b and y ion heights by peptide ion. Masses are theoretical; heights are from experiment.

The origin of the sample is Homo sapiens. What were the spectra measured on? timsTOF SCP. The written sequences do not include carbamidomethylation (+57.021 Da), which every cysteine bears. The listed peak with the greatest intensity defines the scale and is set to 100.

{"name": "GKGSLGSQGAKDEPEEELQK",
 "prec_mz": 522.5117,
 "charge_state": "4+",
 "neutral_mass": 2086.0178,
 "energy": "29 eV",
 "Mz": [872.44,843.43,775.38,772.39,750.86,686.83,656.83,646.34,608.30,587.31,517.30,500.28,486.27,443.26,388.26,330.18,275.17,259.15,243.15],
 "abundance": [41,30,100,54,82,77,51,54,47,77,74,59,6,94,54,27,57,77,41],
 "ion": ["y7","b10","y6","b9","y13(2+)","y12(2+)","b14(2+)","y5","b13(2+)","b7","y4","b6","b11(2+)","b5","y3","b4","y2","y4(2+)","b3"]}

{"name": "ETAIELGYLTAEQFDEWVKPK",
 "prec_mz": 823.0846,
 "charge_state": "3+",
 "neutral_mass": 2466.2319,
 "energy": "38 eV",
 "Mz": [1477.73,1376.68,1176.60,1161.07,1119.08,1083.56,1048.55,1027.02,962.50,905.95,901.48,877.44,877.43,795.91,786.45,739.37,714.37,688.85,657.41,657.35,653.33,544.26,471.33,415.22,372.26,302.13,231.10],
 "abundance": [42,7,67,69,62,37,42,74,83,82,63,73,86,78,60,22,75,65,54,55,100,88,50,29,74,76,75],
 "ion": ["y12","y11","y9","b20(2+)","y19(2+)","y18(2+)","y8","y17(2+)","y16(2+)","y15(2+)","y7","y14(2+)","b8","y13(2+)","y6","y12(2+)","b7","y11(2+)","y5","b6","y10(2+)","b5","y4","b4","y3","b3","b2"]}

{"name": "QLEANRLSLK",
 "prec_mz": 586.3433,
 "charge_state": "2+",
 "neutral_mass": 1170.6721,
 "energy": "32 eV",
 "Mz": [1043.62,1025.57,930.54,912.49,801.49,730.46,712.37,616.41,442.23,371.19,347.23,260.20],
 "abundance": [65,45,54,41,56,71,68,63,90,100,70,17],
 "ion": ["y9","b9","y8","b8","y7","y6","b6","y5","b4","b3","y3","y2"]}

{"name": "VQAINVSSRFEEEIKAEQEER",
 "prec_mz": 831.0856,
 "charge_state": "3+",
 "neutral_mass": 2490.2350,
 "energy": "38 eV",
 "Mz": [1489.73,1132.56,1097.04,1040.50,983.48,966.00,933.95,865.96,801.91,761.34,745.37,690.31,630.81,566.29,561.26,526.30,501.76,445.22,433.20,412.26,299.17],
 "abundance": [13,43,100,49,49,44,5,60,71,45,66,99,73,94,53,58,49,91,43,51,68],
 "ion": ["b13","y19(2+)","y18(2+)","y17(2+)","y16(2+)","b17(2+)","y15(2+)","b15(2+)","b14(2+)","y6","b13(2+)","y5","y10(2+)","y9(2+)","y4","b5","y8(2+)","y7(2+)","y3","b4","b3"]}

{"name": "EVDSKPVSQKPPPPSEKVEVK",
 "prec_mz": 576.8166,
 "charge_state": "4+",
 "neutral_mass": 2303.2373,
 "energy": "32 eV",
 "Mz": [1206.67,1109.62,1079.57,1012.57,915.98,915.51,873.49,851.94,818.46,755.39,731.43,667.89,603.84,602.39,559.27,555.31,549.79,506.79,474.29,458.26,375.22,344.15,246.18,229.12],
 "abundance": [8,24,25,13,20,43,32,23,37,27,22,37,100,50,30,55,30,44,43,31,29,15,31,47],
 "ion": ["y11","y10","b20(2+)","y9","b17(2+)","y8","y16(2+)","b16(2+)","y7","b7","y6","y12(2+)","y11(2+)","y5","b5","y10(2+)","b10(2+)","y9(2+)","y4","y8(2+)","y3","b3","y2","b2"]}

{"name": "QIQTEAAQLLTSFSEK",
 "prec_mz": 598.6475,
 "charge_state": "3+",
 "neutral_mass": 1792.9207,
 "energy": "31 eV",
 "Mz": [924.50,811.42,742.37,698.34,671.34,600.30,597.29,510.26,242.15],
 "abundance": [58,100,53,70,49,73,48,75,46],
 "ion": ["y8","y7","b7","y6","b6","b5","y5","y4","b2"]}

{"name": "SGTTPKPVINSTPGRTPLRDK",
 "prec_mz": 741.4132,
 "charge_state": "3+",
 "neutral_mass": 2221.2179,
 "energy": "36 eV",
 "Mz": [938.54,890.02,825.97,797.93,777.44,747.41,727.91,628.38,246.11],
 "abundance": [64,66,71,55,64,30,100,45,75],
 "ion": ["y17(2+)","y16(2+)","y15(2+)","b16(2+)","y14(2+)","b15(2+)","y13(2+)","y5","b3"]}

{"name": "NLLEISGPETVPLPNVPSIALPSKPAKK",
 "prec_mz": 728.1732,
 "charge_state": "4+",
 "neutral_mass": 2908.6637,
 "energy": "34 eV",
 "Mz": [773.97,755.48,658.42,583.34,470.26,341.22],
 "abundance": [74,50,100,65,95,66],
 "ion": ["y15(2+)","y7","y6","b5","b4","b3"]}

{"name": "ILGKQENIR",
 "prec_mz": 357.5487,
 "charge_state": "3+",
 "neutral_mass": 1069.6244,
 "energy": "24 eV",
 "Mz": [844.46,783.44,669.39,540.35,531.29,479.28,402.25,335.20,266.15,227.18],
 "abundance": [27,26,32,35,25,100,27,39,57,33],
 "ion": ["y7","b7","b6","b5","y4","y8(2+)","y3","b6(2+)","y4(2+)","b2"]}

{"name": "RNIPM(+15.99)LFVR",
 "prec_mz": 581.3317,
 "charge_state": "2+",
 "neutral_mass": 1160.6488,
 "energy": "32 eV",
 "Mz": [1005.55,987.54,891.51,888.48,778.43,741.41,628.32,534.34,421.26,274.19],
 "abundance": [9,99,57,85,57,100,87,54,50,32],
 "ion": ["y8","b8","y7","b7","y6","b6","b5","y4","y3","y2"]}